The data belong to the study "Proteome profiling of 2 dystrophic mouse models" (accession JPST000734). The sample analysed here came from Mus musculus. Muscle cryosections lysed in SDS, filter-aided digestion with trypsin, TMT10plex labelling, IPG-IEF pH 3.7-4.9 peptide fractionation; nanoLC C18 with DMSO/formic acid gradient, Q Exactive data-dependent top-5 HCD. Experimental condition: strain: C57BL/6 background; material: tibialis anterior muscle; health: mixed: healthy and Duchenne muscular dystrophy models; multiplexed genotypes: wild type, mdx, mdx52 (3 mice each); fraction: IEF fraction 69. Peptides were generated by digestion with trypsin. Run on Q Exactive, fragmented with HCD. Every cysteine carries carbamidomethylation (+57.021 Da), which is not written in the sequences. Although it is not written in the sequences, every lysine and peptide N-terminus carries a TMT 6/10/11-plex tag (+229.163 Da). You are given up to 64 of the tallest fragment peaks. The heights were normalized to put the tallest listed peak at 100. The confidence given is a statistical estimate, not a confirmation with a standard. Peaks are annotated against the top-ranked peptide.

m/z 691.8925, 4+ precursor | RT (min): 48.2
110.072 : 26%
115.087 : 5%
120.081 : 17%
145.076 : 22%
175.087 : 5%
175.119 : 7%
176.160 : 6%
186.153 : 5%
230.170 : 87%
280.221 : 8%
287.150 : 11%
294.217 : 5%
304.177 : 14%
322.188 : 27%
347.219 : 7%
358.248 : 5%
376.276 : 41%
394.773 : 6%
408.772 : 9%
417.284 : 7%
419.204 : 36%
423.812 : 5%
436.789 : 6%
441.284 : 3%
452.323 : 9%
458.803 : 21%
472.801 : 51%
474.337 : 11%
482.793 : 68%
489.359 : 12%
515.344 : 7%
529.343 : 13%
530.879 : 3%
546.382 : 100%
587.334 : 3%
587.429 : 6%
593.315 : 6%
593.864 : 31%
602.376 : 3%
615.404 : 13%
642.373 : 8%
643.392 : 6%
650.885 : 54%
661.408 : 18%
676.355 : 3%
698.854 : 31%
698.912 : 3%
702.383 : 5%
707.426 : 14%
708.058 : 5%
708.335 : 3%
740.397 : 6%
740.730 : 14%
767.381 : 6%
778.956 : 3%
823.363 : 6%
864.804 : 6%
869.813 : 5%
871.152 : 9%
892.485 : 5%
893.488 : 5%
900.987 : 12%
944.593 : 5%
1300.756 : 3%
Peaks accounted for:
| m/z | ion |
|---|---|
| 376.276 | y(1) |
| 489.359 | y(2) |
| 546.382 | y(3) |
| 661.408 | y(4) |
| 482.793 | y(6) 2+ |
| 676.355 | y(9) 2+ |
| 587.429 | b(1) |
| 294.217 | b(1) 2+ |
| 358.248 | b(3) 2+ |
| 408.772 | b(4) 2+ |
| 944.593 | b(5) |
| 472.801 | b(5) 2+ |
| 529.343 | b(6) 2+ |
| 593.864 | b(7) 2+ |
| 1300.756 | b(8) |
| 650.885 | b(8) 2+ |
| 707.426 | b(9) 2+ |
| 778.956 | b(10) 2+ |
| 900.987 | b(12) 2+ |
| 740.397 | b(15) 3+ |
| 643.392 | y(4)-H2O |
| 642.373 | b(8)-NH3 2+ |
| 698.912 | b(9)-NH3 2+ |
| 892.485 | b(12)-NH3 2+ |
| 304.177 | internal FR |
| 419.204 | internal DFR |
| 120.081 | F immonium |
| 230.170 | cleaved tag |
| 740.730 | b(15) 3+ isotope |
Interpretation: KAGTQIENIE[+14.0157]EDFRDGLK
Reliability: 70%
Next best: KAGTQIENIEE[+14.0157]DFRDGLK (confidence 15%)
Same sequence; the site is what is uncertain.
Protein: Alpha-actinin-1 (Actn1, Q7TPR4); Position in protein: 47-64; Taxon: Mus musculus; Precursor neutral mass: 2763.541 Da